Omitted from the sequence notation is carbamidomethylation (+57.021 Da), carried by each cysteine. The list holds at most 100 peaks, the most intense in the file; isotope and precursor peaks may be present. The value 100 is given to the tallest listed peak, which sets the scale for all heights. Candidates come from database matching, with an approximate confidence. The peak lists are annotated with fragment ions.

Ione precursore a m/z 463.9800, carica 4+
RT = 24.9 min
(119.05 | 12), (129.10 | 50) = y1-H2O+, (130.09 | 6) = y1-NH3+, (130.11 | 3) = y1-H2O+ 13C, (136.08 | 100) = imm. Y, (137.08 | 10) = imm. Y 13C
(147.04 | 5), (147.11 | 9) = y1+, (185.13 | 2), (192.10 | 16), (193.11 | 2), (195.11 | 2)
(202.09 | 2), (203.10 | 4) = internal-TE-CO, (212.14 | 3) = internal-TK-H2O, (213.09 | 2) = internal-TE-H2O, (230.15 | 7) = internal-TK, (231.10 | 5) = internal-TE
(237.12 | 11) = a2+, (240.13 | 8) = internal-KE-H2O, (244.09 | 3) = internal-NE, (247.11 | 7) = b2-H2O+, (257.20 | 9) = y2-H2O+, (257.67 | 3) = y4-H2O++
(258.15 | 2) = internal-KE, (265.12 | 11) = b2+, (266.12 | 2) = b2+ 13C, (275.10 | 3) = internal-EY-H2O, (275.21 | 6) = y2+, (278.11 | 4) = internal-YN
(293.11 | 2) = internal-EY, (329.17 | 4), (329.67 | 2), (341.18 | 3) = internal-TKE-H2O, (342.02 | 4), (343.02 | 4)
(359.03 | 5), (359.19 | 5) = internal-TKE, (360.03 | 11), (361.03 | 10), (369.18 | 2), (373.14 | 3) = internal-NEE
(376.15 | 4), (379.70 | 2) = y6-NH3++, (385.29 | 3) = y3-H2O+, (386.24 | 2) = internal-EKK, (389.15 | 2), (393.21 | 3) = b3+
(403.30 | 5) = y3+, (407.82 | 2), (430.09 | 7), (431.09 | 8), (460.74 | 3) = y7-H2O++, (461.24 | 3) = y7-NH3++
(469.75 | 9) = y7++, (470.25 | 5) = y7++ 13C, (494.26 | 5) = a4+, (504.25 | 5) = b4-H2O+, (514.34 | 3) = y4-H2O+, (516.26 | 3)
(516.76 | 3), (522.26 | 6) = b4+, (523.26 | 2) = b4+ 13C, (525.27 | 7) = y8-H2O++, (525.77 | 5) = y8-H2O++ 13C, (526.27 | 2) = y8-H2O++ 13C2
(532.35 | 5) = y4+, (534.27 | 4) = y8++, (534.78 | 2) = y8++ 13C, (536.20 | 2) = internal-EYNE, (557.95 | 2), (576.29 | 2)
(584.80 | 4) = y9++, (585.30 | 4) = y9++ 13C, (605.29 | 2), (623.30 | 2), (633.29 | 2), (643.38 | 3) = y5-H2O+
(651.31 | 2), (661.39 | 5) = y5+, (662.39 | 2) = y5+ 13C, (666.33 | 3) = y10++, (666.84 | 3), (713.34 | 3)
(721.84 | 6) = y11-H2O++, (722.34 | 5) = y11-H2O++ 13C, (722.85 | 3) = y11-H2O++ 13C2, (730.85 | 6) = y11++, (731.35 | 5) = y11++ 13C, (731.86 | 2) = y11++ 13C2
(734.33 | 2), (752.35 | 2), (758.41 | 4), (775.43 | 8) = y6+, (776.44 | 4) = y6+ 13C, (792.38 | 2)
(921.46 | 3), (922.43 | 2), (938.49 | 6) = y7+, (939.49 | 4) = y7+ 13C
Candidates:
1. YTKEYTEYNEEKKK (99%)
Modifications: none
Calculated mass: 1851.8891 Da
Precursor neutral mass: 1851.891 Da
Stretches of unproven order: Y1-T2

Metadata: The sample derives from Homo sapiens. Proteolytic enzyme: trypsin. Fragmentation type: HCD.